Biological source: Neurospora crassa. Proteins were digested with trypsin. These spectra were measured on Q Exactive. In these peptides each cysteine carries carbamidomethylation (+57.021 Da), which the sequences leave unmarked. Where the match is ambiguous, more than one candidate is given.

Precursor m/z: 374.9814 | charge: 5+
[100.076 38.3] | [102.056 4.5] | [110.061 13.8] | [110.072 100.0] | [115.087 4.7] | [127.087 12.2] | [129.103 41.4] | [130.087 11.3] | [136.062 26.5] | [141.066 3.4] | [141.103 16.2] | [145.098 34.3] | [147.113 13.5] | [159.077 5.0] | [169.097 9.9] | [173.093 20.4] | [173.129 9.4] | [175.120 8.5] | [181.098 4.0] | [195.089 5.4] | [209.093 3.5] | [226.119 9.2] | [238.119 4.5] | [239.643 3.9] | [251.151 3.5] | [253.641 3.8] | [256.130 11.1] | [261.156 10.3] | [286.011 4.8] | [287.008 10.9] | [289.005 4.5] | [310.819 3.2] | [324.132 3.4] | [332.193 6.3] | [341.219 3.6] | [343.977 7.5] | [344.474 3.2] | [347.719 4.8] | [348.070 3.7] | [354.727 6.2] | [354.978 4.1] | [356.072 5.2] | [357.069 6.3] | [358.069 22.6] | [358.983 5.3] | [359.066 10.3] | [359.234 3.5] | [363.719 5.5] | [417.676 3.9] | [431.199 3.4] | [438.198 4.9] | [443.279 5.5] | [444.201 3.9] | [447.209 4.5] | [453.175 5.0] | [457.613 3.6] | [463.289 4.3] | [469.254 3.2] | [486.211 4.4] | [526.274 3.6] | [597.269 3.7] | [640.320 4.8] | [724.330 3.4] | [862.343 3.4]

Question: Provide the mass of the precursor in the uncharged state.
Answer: 1869.871 Da. Working: subtract the proton mass 1.00728 from the m/z, then multiply by 5.

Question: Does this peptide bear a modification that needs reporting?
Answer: Modifications to report: none.

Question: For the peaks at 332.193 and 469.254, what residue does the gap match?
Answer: The gap comes to 137.061. The residue that fits is histidine (H), residue mass 137.059.

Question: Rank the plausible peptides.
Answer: ATPASLHGEEHTNGHANK - confident, 99%

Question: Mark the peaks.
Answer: 102.056 (imm E), 110.072 (imm H), 129.103 (y1-18), 130.087 (y1-17), 145.098 (a2), 147.113 (y1), 173.093 (b2), 238.119 (internal-PAS-18), 256.130 (internal-PAS), 261.156 (y2), 324.132 (internal-HGE), 332.193 (y3), 431.199 (y8-17^2), 444.201 (y12^3), 453.175 (internal-HGEE), 469.254 (y4), 526.274 (y5), 597.269 (y11^2), 640.320 (y6)